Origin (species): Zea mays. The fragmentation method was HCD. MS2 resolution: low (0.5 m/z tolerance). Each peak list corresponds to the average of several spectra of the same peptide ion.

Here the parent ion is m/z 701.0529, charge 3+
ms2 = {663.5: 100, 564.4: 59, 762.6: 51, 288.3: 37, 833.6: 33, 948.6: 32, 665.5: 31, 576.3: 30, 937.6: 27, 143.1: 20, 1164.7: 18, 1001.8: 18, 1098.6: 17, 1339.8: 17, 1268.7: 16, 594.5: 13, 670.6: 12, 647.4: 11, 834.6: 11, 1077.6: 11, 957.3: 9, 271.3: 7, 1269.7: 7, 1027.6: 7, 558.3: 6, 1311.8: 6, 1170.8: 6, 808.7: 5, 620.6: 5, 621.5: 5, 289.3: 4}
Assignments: y2 at 288.3; y4 at 564.4; y5 at 663.5; y6 at 762.6; y7 at 833.6; y8 at 948.6; y9 at 1077.6; y10 at 1164.7; y11 at 1311.8; y18^2 at 1001.8; b6 at 594.5; b9 at 937.6; b12 at 1268.7; b13 at 1339.8; b13^2 at 670.6; y2-NH3 at 271.3; y11-H2O^2 at 647.4; y17-H2O^2 at 957.3; b6-H2O at 576.3; a2 at 143.1; a7 at 665.5; y7 M+1 at 834.6; b12 M+1 at 1269.7
Top hit: VAAVRPVPFSEDAVVFELR
How sure: almost certain, 99%
Mods: none
Molecular formula: C97H153N25O27
Monoisotopic mass: 2100.1368 Da
Bond coverage: 11 of 18
Order not shown by the fragments: A2-P6, V7-P8, F16-E17, L18-R19